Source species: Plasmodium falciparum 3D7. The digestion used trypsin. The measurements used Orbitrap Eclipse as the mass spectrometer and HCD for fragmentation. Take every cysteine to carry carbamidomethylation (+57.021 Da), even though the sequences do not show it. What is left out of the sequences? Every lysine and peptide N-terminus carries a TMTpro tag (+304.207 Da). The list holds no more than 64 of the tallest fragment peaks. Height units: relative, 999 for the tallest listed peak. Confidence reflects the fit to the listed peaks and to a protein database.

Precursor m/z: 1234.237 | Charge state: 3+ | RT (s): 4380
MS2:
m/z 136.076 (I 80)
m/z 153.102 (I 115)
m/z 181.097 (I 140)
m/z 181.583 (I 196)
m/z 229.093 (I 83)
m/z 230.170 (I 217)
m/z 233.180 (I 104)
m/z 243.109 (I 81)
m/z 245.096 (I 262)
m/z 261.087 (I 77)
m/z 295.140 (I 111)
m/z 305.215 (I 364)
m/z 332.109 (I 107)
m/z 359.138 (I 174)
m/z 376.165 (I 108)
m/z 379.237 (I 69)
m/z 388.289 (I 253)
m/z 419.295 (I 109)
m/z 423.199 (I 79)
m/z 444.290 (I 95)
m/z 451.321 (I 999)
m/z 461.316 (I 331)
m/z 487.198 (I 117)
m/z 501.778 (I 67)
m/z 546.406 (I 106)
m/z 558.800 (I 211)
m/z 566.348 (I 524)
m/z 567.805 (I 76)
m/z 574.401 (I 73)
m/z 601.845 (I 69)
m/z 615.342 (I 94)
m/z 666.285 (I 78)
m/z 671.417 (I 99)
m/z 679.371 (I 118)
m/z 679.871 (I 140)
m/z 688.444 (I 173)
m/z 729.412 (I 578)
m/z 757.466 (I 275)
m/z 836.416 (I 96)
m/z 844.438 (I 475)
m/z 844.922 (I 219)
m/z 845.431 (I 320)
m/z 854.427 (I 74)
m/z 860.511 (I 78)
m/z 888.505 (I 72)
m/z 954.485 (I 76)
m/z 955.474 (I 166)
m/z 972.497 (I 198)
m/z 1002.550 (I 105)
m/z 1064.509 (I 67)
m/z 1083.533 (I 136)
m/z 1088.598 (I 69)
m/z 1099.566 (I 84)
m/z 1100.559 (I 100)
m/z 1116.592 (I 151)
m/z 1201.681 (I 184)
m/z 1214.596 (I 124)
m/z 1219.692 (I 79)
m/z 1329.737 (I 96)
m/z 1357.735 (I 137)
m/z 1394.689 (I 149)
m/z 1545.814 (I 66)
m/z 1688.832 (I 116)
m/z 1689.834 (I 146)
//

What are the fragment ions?
y1 451.32
y2 566.35
y3 729.41
y4 844.44
y5 972.50
y6 1100.56
y7 1214.60
b1 461.32
b2 574.40
b3 688.44
y5-H2O 954.49
y5-NH3 955.47
y6-NH3 1083.53
y9-CH4SO 1394.69
b3-NH3 671.42
b4-H3PO4 757.47
b4-H3PO4++ 379.24
b5-H3PO4 888.51
b6-H3PO4 1002.55
b6-H3PO4++ 501.78
b7-H3PO4 1116.59
b7-H3PO4++ 558.80
b8-H3PO4++ 615.34
b9-H3PO4 1357.74
b9-H3PO4++ 679.37
b12-H3PO4 1688.83
b12-H3PO4++ 844.92
a2 546.41
internal NN 229.09
internal NQ 243.11
internal PM[Oxidation] 245.10
internal SED 332.11
internal PM[Oxidation]N 359.14
internal PM[Oxidation]NQ 487.20
Y immonium 136.08
whole tag 305.22
b9-H3PO4++ M+1 679.87
b12-H3PO4++ M+1 845.43
b12-H3PO4 M+1 1689.83

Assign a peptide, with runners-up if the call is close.
RINS[Phospho]MNNLQSEDLNNDPM[Oxidation]NQQDYDK - firm

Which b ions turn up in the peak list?
b1, b2 and b3.

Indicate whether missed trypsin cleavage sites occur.
Uncut after R1; total 1.

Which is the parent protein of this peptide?
J domain-containing protein (PF3D7_1142100, Q8IHU4), residues 569 to 593.